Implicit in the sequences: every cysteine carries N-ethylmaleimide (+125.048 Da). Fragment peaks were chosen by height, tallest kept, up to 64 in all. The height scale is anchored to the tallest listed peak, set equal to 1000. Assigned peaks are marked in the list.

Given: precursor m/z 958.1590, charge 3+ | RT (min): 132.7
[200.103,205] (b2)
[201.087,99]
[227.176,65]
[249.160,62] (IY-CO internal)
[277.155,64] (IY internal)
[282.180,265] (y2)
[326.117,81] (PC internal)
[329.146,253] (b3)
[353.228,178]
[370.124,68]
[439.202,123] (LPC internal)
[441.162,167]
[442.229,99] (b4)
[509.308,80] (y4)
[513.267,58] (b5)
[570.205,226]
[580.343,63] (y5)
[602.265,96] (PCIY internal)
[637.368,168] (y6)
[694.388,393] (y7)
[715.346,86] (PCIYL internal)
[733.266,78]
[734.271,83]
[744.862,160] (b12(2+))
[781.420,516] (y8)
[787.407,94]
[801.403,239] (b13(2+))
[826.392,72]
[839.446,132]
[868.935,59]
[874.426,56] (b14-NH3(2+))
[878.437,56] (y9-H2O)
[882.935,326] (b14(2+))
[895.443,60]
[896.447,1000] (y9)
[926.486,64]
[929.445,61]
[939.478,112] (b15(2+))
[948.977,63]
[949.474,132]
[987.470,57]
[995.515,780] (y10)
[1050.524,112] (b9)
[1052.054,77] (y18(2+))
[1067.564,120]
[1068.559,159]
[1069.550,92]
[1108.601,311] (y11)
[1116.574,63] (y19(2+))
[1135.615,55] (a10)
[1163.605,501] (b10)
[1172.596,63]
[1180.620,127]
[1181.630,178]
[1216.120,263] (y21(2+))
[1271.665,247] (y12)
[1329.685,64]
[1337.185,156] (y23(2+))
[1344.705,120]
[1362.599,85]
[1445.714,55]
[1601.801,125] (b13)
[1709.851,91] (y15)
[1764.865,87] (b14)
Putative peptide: AQEIAQENR[+10.0083]LPCIYLVDSGGANLPR[+10.0083]
Chance of being right: 0.99
Modifications: a heavy SILAC label on R9 and a heavy SILAC label on R25; Elemental formula: C111[13C]12H198N28[15N]8O40S; Monoisotopic mass: 2871.4452 Da; Precursor error: +3.5 ppm; Matched intensity: 72%; Backbone bonds with an ion: 19 of 24; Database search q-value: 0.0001; Source protein: Probable methylcrotonoyl-CoA carboxylase beta chain, mitochondrial (Mccc2, Q9V9A7); Organism: Drosophila melanogaster; Observed mass: 2871.455 Da; Order not shown by the fragments: A1-Q2, N8-R9, P11-C12, N22-L23, P24-R25

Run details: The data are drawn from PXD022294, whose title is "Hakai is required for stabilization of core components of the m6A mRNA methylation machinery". Sample species: Drosophila melanogaster. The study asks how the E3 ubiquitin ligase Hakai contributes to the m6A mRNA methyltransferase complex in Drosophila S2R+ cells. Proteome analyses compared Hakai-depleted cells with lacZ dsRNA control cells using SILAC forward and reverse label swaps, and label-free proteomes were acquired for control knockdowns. For digestion, trypsin was used. Fragmentation was carried out by HCD, with Q Exactive Plus as the instrument.